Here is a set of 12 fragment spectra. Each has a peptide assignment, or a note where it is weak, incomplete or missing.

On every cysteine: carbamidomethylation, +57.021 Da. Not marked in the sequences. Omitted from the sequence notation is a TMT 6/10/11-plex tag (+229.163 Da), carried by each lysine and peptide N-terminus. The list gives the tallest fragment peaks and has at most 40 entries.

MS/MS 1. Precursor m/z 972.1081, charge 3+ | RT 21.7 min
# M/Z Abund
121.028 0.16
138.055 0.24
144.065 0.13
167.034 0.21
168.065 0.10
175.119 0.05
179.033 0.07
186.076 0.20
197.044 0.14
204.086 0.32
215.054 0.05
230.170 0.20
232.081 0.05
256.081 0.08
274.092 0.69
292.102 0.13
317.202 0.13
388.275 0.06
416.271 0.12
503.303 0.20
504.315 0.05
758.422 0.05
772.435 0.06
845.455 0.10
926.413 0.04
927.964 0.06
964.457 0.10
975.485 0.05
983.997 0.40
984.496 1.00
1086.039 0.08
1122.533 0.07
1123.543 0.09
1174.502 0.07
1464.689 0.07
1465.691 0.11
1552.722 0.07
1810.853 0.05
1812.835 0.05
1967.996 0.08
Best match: SVSPSASPVVCYQSNR plus O-linked sugar of composition HexNAc1Hex1NeuAc2 (+947.323 Da), site not determined, highly likely, 90%
Ions assigned:
NeuAc-H2O oxonium: 274.092
Y0 2+: 983.997
HexNAc oxonium: 204.086
HexNAc fragment oxonium: 138.055
tag ion: 230.170
HexNAc-H2O oxonium: 186.076
b3: 503.303
NeuAc oxonium: 292.102
HexNAc fragment oxonium: 144.065
b1: 317.202
b2: 416.271
y13 13C: 1465.691
HexNAc-2H2O oxonium: 168.065
b7: 845.455
y9 13C: 1123.543
y9: 1122.533
y13: 1464.689
a2: 388.275
b6: 758.422
y1: 175.119
y7: 926.413

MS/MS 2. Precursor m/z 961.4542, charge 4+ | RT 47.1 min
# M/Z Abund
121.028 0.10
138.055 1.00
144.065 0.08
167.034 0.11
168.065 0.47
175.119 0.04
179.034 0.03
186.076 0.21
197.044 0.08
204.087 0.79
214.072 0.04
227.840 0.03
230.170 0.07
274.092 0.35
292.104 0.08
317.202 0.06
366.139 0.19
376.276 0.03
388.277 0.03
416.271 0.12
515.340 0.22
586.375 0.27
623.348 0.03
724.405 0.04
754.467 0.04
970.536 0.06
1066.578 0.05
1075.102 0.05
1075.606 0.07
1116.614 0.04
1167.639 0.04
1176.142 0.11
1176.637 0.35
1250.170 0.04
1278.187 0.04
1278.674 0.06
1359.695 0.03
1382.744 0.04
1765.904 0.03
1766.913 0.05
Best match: unknown

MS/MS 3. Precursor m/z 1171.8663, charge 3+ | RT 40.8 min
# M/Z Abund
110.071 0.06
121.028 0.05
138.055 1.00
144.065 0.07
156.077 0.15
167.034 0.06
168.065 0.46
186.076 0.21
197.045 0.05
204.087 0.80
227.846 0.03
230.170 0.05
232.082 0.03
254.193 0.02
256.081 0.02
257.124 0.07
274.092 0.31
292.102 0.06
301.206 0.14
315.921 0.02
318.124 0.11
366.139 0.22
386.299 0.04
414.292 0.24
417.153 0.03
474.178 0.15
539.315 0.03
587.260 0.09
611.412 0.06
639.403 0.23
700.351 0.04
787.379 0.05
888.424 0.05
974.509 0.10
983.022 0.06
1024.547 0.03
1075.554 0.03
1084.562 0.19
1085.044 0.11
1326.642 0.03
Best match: ALPQPQN[+1548.5448]VTSLLGCTH, highly likely, 90%
Elemental formula: C141[13C]4H238N27[15N]O69S; Taxon: Homo sapiens
Ions assigned:
HexNAc fragment oxonium: 138.055
HexNAc oxonium: 204.087
HexNAc-2H2O oxonium: 168.065
NeuAc-H2O oxonium: 274.092
b2: 414.292
b4: 639.403
HexHexNAc oxonium: 366.139
HexNAc-H2O oxonium: 186.076
Y1 2+: 1084.562
y4: 474.178
y1: 156.077
b1: 301.206
y5: 587.260
y2: 257.124
HexNAc fragment oxonium: 144.065
Y0 2+: 983.022
H immonium: 110.071
a4: 611.412
NeuAc oxonium: 292.102
tag ion: 230.170
y7: 787.379
y8: 888.424
y6: 700.351
a2: 386.299
y12: 1326.642
y3: 417.153

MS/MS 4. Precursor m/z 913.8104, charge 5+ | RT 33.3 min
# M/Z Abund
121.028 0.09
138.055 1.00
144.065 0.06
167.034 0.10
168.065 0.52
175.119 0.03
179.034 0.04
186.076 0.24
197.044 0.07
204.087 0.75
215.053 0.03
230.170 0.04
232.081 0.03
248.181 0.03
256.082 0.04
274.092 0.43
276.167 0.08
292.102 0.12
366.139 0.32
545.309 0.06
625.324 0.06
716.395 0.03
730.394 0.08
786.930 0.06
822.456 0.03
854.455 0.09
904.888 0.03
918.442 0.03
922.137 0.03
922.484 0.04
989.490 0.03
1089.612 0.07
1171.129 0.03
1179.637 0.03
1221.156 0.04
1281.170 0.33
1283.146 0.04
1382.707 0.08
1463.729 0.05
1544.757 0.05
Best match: KVCQDCPLLAPLN[+2204.7724]DTR with an M+2 precursor, highly likely, 90%
Elemental formula: C179[13C]8H310N32[15N]2O91S2; Taxon: Homo sapiens
Ions assigned:
HexNAc fragment oxonium: 138.055
HexNAc oxonium: 204.087
HexNAc-2H2O oxonium: 168.065
NeuAc-H2O oxonium: 274.092
Y1 2+: 1281.170
HexHexNAc oxonium: 366.139
HexNAc-H2O oxonium: 186.076
NeuAc oxonium: 292.102
Y1 3+: 854.455
y2: 276.167
b8 2+: 730.394
Y2 2+: 1382.707
b5: 1089.612
HexNAc fragment oxonium: 144.065
b6 2+: 625.324
b5 2+: 545.309
b9 2+: 786.930
Y3 2+: 1463.729
Y4 2+: 1544.757
tag ion: 230.170
b10 2+: 822.456
Y0 2+: 1179.637
y1: 175.119

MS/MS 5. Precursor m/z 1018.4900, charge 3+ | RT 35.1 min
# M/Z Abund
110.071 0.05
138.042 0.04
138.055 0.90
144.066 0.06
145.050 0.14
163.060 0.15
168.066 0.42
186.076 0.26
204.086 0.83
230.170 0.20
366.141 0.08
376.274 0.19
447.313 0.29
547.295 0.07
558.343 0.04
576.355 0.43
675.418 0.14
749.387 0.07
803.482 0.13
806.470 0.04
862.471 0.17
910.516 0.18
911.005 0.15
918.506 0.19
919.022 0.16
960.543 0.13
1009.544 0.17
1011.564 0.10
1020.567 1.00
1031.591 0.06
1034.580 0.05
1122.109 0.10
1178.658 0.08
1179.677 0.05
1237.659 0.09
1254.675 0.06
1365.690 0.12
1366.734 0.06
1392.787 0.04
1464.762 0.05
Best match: N[+1216.4229]TTLFIDQVEAK, highly likely, 90%
Elemental formula: C123[13C]8H215N19[15N]2O60; Taxon: Homo sapiens
Ions assigned:
Y1 2+: 1020.567
HexNAc fragment oxonium: 138.055
HexNAc oxonium: 204.086
y3: 576.355
HexNAc-2H2O oxonium: 168.066
y2: 447.313
HexNAc-H2O oxonium: 186.076
tag ion: 230.170
y1: 376.274
y6: 918.506
Y0 2+: 919.022
y4: 675.418
y5: 803.482
Y2 2+: 1122.109
y8: 1178.658
HexHexNAc oxonium: 366.141
HexNAc fragment oxonium: 144.066
y7: 1031.591
b7: 1034.580
y3-H2O: 558.343
y10: 1392.787

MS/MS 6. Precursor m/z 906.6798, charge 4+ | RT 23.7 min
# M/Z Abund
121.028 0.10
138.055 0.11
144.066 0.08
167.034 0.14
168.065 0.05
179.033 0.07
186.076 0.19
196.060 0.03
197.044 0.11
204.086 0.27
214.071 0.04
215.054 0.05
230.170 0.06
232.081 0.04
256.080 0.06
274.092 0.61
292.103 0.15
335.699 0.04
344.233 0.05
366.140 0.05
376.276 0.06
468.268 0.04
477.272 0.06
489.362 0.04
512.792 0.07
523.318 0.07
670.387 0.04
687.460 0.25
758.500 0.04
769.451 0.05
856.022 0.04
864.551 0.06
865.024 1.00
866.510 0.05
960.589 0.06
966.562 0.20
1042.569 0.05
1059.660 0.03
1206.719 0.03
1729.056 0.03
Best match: GVHFVTTAPTLK and O-linked sugar of composition HexNAc2Hex2NeuAc4 (+1894.646 Da), position not fixed by the fragments, highly likely, 90%
Ions assigned:
Y0 2+: 865.024
NeuAc-H2O oxonium: 274.092
HexNAc oxonium: 204.086
y4: 687.460
Y1 2+: 966.562
HexNAc-H2O oxonium: 186.076
NeuAc oxonium: 292.103
HexNAc fragment oxonium: 138.055
HexNAc fragment oxonium: 144.066
b3: 523.318
b8-H2O 2+: 512.792
y1: 376.276
b7-H2O 2+: 477.272
y7: 960.589
tag ion: 230.170
b8: 1042.569
b5: 769.451
HexNAc-2H2O oxonium: 168.065
y4 2+: 344.233
HexHexNAc oxonium: 366.140
b4: 670.387
y5: 758.500
y2: 489.362
b4 2+: 335.699
y8: 1059.660
Y0: 1729.056
y9: 1206.719

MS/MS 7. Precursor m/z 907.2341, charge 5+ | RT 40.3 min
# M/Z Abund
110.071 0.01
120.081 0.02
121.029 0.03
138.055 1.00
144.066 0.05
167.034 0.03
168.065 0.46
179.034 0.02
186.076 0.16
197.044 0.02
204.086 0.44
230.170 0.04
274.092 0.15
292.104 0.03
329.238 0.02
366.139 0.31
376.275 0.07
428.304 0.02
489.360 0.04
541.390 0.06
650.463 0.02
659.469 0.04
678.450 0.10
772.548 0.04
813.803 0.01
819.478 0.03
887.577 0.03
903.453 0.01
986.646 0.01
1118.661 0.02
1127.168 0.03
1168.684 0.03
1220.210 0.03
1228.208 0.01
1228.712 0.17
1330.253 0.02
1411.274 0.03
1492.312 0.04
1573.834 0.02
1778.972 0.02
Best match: VVLHPN[+2278.8092]YSQVDIGLIK, highly likely, 90%
Elemental formula: C186[13C]8H317N29[15N]2O90; Taxon: Homo sapiens
Ions assigned:
HexNAc fragment oxonium: 138.055
HexNAc-2H2O oxonium: 168.065
HexNAc oxonium: 204.086
HexHexNAc oxonium: 366.139
Y1 2+: 1228.712
HexNAc-H2O oxonium: 186.076
NeuAc-H2O oxonium: 274.092
b4: 678.450
y1: 376.275
b3: 541.390
HexNAc fragment oxonium: 144.066
y4: 659.469
y5: 772.548
tag ion: 230.170
Y4 2+: 1492.312
y2: 489.360
NeuAc oxonium: 292.104
Y0 2+: 1127.168
Y3 2+: 1411.274
Y1 3+: 819.478
y6: 887.577
Y2 2+: 1330.253
b1: 329.238
b2: 428.304
H immonium: 110.071
y7: 986.646

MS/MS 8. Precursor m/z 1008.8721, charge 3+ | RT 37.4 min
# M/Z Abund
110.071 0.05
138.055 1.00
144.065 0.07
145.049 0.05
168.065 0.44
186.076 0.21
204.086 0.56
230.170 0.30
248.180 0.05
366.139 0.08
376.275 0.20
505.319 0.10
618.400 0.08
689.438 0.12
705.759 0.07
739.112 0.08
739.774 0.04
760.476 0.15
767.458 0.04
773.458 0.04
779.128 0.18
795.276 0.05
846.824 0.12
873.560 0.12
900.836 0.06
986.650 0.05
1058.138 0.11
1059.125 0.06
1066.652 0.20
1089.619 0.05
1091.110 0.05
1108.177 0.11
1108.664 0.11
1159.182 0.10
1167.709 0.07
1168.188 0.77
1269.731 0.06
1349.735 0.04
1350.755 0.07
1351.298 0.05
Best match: N[+892.3172]STKQEILAALEK, highly likely, 90%
Elemental formula: C120[13C]12H225N22[15N]3O53; Taxon: Homo sapiens
Ions assigned:
HexNAc fragment oxonium: 138.055
Y1 2+: 1168.188
HexNAc oxonium: 204.086
HexNAc-2H2O oxonium: 168.065
tag ion: 230.170
HexNAc-H2O oxonium: 186.076
Y0 2+: 1066.652
y1: 376.275
Y1 3+: 779.128
y5: 760.476
y6: 873.560
y4: 689.438
Y2 3+: 846.824
y2: 505.319
y3: 618.400
HexHexNAc oxonium: 366.139
Y3 2+: 1350.755
HexNAc fragment oxonium: 144.065
Y2 2+: 1269.731
Y3 3+: 900.836
y7: 986.650

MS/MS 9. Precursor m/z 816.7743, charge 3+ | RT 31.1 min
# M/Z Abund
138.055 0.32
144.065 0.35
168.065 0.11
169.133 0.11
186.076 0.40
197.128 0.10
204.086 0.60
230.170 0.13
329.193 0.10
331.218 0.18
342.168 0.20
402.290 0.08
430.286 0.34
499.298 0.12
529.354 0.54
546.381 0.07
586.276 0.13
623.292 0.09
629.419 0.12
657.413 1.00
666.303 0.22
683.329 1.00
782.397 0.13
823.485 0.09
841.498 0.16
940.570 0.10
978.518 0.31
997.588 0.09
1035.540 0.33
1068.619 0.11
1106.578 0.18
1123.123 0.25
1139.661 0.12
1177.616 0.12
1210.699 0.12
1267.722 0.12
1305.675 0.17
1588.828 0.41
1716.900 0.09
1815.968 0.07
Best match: TVVQPSVGAAAGPVVPPCPGR with O-linked sugar of composition HexNAc1 (+203.079 Da) (unlocalised), highly likely, 90%
Ions assigned:
y6: 683.329
b4: 657.413
HexNAc oxonium: 204.086
b3: 529.354
y17: 1588.828
HexNAc-H2O oxonium: 186.076
HexNAc fragment oxonium: 144.065
b2: 430.286
y10: 1035.540
HexNAc fragment oxonium: 138.055
y9: 978.518
Y0 2+: 1123.123
y6-NH3: 666.303
y6 2+: 342.168
b1: 331.218
y11: 1106.578
y14: 1305.675
b6: 841.498
y5: 586.276
y7: 782.397
tag ion: 230.170
a4: 629.419
b12: 1267.722
b10: 1139.661
b11: 1210.699
y12: 1177.616
int(PV-CO): 169.133
b9: 1068.619
HexNAc-2H2O oxonium: 168.065
int(PV): 197.128
b7: 940.570
y3: 329.193
b8: 997.588
b6-H2O: 823.485
a2: 402.290
y19: 1815.968

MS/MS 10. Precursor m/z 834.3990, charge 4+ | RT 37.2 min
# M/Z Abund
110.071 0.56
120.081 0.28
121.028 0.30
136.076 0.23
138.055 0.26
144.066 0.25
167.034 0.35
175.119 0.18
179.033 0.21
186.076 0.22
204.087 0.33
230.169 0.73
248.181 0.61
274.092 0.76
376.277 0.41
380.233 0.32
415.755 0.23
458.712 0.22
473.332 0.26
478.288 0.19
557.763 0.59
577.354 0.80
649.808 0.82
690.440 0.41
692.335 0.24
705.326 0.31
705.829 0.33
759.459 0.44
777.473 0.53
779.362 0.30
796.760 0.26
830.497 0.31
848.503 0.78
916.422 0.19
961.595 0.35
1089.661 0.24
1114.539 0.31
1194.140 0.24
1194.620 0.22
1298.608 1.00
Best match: TFVLSALQPSPTHSSSNTQR with O-linked sugar of composition HexNAc1Hex1NeuAc2 (+947.323 Da); the site is not settled, highly likely, 90%
Ions assigned:
y12: 1298.608
y12 2+: 649.808
b3: 577.354
b6: 848.503
NeuAc-H2O oxonium: 274.092
tag ion: 230.169
y10 2+: 557.763
H immonium: 110.071
b5: 777.473
b5-H2O: 759.459
b4: 690.440
b7: 961.595
HexNAc oxonium: 204.087
y13-NH3 2+ 13C: 705.829
y10: 1114.539
y13-NH3 2+: 705.326
b6-H2O: 830.497
y7: 779.362
F immonium: 120.081
HexNAc fragment oxonium: 138.055
HexNAc fragment oxonium: 144.066
b8: 1089.661
Y0 2+: 1194.140
y6: 692.335
HexNAc-H2O oxonium: 186.076
y8 2+: 458.712
b2: 478.288
y8: 916.422
y1: 175.119

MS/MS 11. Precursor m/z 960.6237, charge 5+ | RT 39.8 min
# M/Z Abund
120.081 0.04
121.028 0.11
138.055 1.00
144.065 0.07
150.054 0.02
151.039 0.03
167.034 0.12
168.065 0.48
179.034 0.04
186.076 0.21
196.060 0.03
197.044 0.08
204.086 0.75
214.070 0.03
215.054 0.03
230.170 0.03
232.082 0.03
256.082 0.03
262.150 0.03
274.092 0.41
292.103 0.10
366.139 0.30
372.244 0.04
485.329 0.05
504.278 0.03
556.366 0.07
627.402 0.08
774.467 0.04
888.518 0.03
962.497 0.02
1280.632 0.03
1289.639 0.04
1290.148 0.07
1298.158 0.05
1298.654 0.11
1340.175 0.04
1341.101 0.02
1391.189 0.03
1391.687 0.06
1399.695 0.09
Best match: unassigned

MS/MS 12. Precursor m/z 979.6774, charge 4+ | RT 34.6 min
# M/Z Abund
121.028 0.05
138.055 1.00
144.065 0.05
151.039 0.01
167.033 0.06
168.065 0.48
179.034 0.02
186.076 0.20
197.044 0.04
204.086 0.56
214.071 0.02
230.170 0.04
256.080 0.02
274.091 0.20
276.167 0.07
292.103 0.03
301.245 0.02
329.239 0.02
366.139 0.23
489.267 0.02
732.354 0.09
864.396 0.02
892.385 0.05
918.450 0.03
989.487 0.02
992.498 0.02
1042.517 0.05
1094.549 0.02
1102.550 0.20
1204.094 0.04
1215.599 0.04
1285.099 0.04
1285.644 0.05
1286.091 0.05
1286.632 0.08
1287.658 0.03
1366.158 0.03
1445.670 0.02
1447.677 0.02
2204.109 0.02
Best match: VCQDCPLLAPLN[+1913.6770]DTR with an M+1 precursor, highly likely, 90%
Elemental formula: C154[13C]4H261N28[15N]O80S2; Taxon: Homo sapiens
Ions assigned:
HexNAc fragment oxonium: 138.055
HexNAc oxonium: 204.086
HexNAc-2H2O oxonium: 168.065
HexHexNAc oxonium: 366.139
Y1 2+: 1102.550
HexNAc-H2O oxonium: 186.076
NeuAc-H2O oxonium: 274.091
b4: 732.354
b9: 1286.632
y2: 276.167
b5: 892.385
HexNAc fragment oxonium: 144.065
Y3 2+: 1285.099
tag ion: 230.170
Y2 2+: 1204.094
b8: 1215.599
NeuAc oxonium: 292.103
b1: 329.239
a1: 301.245
b2: 489.267

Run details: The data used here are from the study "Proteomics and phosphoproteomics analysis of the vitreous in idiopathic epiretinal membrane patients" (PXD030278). In terms of species, the sample is from Homo sapiens. Sample details: material: vitreous humor. Proteins were proteolysed with trypsin. Setup: Orbitrap Exploris 480, HCD.